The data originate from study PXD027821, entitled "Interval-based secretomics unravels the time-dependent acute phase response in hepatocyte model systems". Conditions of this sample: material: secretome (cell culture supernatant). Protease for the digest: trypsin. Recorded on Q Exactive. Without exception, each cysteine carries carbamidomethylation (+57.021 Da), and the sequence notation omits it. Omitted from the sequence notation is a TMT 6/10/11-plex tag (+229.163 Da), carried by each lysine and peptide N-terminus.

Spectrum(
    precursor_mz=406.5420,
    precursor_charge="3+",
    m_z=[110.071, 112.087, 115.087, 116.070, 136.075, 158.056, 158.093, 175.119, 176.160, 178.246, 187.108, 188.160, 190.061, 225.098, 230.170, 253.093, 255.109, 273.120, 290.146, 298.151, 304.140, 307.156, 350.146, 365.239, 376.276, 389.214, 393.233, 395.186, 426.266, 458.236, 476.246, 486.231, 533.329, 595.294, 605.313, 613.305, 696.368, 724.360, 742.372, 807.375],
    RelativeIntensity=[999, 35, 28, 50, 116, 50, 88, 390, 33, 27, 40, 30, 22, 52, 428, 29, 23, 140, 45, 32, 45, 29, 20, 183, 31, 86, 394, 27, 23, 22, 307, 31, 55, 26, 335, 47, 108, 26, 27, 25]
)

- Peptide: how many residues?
  8 residues in total.

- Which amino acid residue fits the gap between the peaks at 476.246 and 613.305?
  The distance between the peaks is 137.059, which fits the residue mass of histidine (H), 137.059.

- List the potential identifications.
  YPDHSVDR (confidence 0.99)

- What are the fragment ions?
  m/z 110.07: Imm-H
m/z 112.09: Imm-R-NH3
m/z 136.08: Imm-Y
m/z 158.09: y1-NH3
m/z 175.12: y1
m/z 187.11: int(SV)
m/z 225.10: int(HS)
m/z 230.17: cleaved tag
m/z 253.09: int(DH)
m/z 273.12: y2-NH3
m/z 290.15: y2
m/z 298.15: y5-H2O²⁺
m/z 307.16: y5²⁺
m/z 350.15: int(PDH)
m/z 365.24: a1
m/z 389.21: y3
m/z 393.23: b1
m/z 458.24: y4-H2O
m/z 476.25: y4
m/z 595.29: y5-H2O
m/z 605.31: b3
m/z 613.31: y5
m/z 724.36: b4-H2O
m/z 742.37: b4
m/z 807.38: y7-H2O

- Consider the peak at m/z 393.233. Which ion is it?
  m/z 393.233: b1, the first residue (Y), charge 1+.

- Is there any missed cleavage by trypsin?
  No missed sites.

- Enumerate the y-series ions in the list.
  y1, y2, y3, y4 and y5.